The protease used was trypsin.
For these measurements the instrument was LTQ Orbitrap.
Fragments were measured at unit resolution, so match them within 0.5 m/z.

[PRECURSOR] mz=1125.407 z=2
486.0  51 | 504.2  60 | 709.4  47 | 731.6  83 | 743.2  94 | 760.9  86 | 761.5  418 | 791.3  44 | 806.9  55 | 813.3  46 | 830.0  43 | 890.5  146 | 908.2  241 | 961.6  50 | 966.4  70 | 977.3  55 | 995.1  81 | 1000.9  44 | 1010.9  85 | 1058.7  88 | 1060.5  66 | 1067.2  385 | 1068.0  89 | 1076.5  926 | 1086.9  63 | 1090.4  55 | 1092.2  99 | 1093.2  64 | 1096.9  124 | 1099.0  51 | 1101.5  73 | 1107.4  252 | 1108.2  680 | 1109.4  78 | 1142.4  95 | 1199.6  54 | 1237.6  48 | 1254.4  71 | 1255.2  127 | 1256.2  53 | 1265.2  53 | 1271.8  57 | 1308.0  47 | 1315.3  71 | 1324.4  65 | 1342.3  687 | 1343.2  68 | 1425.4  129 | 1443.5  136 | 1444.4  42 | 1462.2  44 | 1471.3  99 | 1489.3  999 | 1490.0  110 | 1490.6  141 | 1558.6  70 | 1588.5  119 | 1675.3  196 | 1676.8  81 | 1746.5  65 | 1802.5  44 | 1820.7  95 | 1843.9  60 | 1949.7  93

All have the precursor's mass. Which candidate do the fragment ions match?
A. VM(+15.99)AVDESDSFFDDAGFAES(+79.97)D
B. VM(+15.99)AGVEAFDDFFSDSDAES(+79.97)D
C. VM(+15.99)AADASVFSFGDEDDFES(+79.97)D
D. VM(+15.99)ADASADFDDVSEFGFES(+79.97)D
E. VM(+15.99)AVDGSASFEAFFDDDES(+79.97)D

Option C.

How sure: secure
Peak annotations: b5-H2O = 486.0 | b5 = 504.2 | b8-H2O = 743.2 | b8 = 761.5 | y6 = 806.9 | b9-H2O = 890.5 | b9 = 908.2 | b10-H2O = 977.3 | p-H3PO4++ = 1076.5 | y9-H2O = 1090.4 | y9 = 1108.2 | y9 iso1 = 1109.4 | b11 = 1142.4 | b12 = 1199.6 | y10 = 1255.2 | y10 iso1 = 1256.2 | y11-H2O = 1324.4 | y11 = 1342.3 | y11 iso1 = 1343.2 | b14-H2O = 1425.4 | b14 = 1443.5 | b14 iso1 = 1444.4 | y12-H2O = 1471.3 | y12 = 1489.3 | y13-H3PO4 = 1490.6 | b15 = 1558.6 | y13 = 1588.5 | y14 = 1675.3 | y15 = 1746.5 | b17-H2O = 1802.5 | b17 = 1820.7 | b18 = 1949.7